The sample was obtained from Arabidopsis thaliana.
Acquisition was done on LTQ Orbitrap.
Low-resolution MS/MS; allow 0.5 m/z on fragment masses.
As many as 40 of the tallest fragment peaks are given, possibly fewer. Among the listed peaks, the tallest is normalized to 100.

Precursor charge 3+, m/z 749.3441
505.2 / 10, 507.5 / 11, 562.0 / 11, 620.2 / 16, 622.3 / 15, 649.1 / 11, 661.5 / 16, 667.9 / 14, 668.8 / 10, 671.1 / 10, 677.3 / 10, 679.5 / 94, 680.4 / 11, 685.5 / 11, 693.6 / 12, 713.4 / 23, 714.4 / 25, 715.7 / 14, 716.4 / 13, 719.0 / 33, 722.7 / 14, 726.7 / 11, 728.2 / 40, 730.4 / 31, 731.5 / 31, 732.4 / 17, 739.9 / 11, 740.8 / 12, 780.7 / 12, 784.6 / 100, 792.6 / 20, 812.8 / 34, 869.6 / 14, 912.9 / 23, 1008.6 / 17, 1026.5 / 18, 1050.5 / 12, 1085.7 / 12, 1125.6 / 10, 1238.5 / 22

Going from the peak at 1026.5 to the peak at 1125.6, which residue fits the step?
The match is valine (V): gap 99.1, residue mass 99.1.

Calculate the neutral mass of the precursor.
That works out to 2245.010 Da: (m/z − 1.00728) × 3.

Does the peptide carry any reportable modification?
Yes (carbamidomethylation on C18).

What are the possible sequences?
LDDPEDVQNVISEIGDAC[Carbamidomethyl]EK
Reliability: high, 99%

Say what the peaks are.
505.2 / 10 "unknown", 507.5 / 11 "y4", 562.0 / 11 "unknown", 620.2 / 16 "b11²⁺", 622.3 / 15 "y5", 649.1 / 11 "unknown", 661.5 / 16 "unknown", 667.9 / 14 "y12²⁺", 668.8 / 10 "unknown", 671.1 / 10 "unknown", 677.3 / 10 "unknown", 679.5 / 94 "y6", 680.4 / 11 "y6 isotope", 685.5 / 11 "b6", 693.6 / 12 "unknown", 713.4 / 23 "unknown", 714.4 / 25 "unknown", 715.7 / 14 "unknown", 716.4 / 13 "unknown", 719.0 / 33 "b13-H2O²⁺", 722.7 / 14 "unknown", 726.7 / 11 "unknown", 728.2 / 40 "b13²⁺", 730.4 / 31 "unknown", 731.5 / 31 "unknown", 732.4 / 17 "unknown", 739.9 / 11 "unknown", 740.8 / 12 "unknown", 780.7 / 12 "unknown", 784.6 / 100 "b7 or b14²⁺", 792.6 / 20 "y7", 812.8 / 34 "b15²⁺", 869.6 / 14 "unknown", 912.9 / 23 "unknown", 1008.6 / 17 "y9", 1026.5 / 18 "b9", 1050.5 / 12 "b19²⁺", 1085.7 / 12 "unknown", 1125.6 / 10 "b10", 1238.5 / 22 "unknown"

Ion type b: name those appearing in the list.
b6, b9, b10, b11, b13, b15 and b19.

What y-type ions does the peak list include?
y4, y5, y6, y7, y9 and y12.

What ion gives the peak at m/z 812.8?
The ion at m/z 812.8 is b15²⁺, corresponding to the first 15 residues (LDDPEDVQNVISEIG), charge 2+.